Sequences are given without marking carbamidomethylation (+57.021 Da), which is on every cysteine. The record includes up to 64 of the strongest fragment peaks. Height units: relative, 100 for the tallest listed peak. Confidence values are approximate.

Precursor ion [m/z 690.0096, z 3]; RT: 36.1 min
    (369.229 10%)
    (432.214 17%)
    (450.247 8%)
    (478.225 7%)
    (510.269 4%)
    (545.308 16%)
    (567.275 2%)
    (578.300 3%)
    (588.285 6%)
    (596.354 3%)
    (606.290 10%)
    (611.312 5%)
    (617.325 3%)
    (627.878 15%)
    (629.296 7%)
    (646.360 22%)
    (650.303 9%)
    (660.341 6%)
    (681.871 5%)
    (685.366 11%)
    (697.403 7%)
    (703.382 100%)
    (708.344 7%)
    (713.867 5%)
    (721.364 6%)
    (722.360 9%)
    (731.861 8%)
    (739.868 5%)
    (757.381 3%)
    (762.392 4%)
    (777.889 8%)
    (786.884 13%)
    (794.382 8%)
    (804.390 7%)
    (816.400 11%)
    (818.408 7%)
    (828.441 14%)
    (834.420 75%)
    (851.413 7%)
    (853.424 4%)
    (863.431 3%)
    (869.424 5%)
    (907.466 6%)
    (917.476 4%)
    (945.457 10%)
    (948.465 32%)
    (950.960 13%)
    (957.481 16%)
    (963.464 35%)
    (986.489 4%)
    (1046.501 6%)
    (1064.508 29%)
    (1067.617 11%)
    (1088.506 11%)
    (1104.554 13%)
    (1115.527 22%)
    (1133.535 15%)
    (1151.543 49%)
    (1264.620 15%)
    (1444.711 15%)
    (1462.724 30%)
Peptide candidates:
#1 SAVGYQPTLSTEMGTLQER (0.99)
Chemical formula: C87H142N24O32S; Theoretical neutral mass: 2066.9943 Da; Backbone bonds with an ion: 11 of 18; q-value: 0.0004; Source protein: ATP synthase subunit beta, chloroplastic (atpB, P19366)
Matched peaks:
- 432.214: y3
- 545.308: y4
- 646.360: y5
- 703.382: y6
- 834.420: y7
- 963.464: y8
- 1064.508: y9
- 1151.543: y10
- 1264.620: y11
- 1462.724: y13
- 731.861: y13(2+)
- 478.225: b5
- 606.290: b6
- 804.390: b8
- 917.476: b9
- 685.366: y6-H2O
- 816.400: y7-H2O
- 945.457: y8-H2O
- 1046.501: y9-H2O
- 1133.535: y10-H2O
- 567.275: y10-H2O(2+)
- 1444.711: y13-H2O
- 786.884: y14-H2O(2+)
- 588.285: b6-H2O
- 986.489: b10-H2O

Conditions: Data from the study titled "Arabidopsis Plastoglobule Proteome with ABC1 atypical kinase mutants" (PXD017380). organism=Arabidopsis thaliana. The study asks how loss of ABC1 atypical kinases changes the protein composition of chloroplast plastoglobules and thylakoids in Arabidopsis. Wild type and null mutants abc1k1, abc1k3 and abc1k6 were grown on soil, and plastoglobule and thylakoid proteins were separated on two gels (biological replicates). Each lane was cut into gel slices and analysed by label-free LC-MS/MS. The sample: strain: Col-0; time: 2.5 weeks growth; medium: soil, 16 hour photoperiod. The peptides come from proteins digested with trypsin. Data acquired on Q Exactive.